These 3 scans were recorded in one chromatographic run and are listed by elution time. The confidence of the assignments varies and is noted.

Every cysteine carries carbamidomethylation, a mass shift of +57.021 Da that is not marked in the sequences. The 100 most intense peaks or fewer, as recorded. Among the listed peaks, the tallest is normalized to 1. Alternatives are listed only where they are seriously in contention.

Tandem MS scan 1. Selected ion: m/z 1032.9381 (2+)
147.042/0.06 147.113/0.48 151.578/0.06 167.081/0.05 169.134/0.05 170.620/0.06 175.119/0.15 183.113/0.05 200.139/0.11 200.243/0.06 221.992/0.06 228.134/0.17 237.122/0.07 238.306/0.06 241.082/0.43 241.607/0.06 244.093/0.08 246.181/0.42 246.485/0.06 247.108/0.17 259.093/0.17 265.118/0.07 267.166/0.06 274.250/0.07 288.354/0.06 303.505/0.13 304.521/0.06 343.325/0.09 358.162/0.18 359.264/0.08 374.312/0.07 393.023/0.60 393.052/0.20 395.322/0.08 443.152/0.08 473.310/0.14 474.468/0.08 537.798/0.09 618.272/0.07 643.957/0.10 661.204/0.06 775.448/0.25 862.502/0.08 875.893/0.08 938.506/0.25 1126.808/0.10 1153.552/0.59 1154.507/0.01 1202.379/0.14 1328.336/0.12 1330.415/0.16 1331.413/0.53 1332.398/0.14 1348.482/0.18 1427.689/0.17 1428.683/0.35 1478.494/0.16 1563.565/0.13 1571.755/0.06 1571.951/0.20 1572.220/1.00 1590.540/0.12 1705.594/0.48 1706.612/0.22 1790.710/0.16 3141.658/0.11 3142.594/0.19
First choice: no confident match

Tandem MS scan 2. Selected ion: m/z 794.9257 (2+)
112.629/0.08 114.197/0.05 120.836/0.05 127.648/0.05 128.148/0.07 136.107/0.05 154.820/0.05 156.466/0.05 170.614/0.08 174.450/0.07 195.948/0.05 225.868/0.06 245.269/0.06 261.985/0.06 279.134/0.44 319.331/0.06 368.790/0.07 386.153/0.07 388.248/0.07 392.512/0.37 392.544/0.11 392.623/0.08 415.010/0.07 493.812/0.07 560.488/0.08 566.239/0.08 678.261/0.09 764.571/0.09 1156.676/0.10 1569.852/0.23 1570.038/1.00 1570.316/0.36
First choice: FTSETKVDHKQLR (toss-up)
Matched peaks: b5+ at 566.239

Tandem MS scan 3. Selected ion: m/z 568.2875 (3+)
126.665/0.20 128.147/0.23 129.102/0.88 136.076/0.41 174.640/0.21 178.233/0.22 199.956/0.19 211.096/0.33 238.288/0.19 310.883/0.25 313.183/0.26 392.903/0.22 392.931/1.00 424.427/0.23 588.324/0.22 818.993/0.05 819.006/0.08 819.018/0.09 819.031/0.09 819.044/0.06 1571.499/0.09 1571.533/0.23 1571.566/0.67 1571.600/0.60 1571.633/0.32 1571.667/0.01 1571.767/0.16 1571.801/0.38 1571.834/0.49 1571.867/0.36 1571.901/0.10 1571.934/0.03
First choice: unassigned

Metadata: Organism: Schistosoma mansoni. The study maps the proteins of the esophagus and gut of adult Schistosoma mansoni to find vaccine candidates targeted by protective immunity. Dissected esophageal fragments and male heads were compared by shotgun proteomics with the posterior third of the male body, used as a reference proteome for relative quantification. Sample details: material: esophageal fragment; time: adult, 45 days after mouse infection. The proteins were cleaved with trypsin.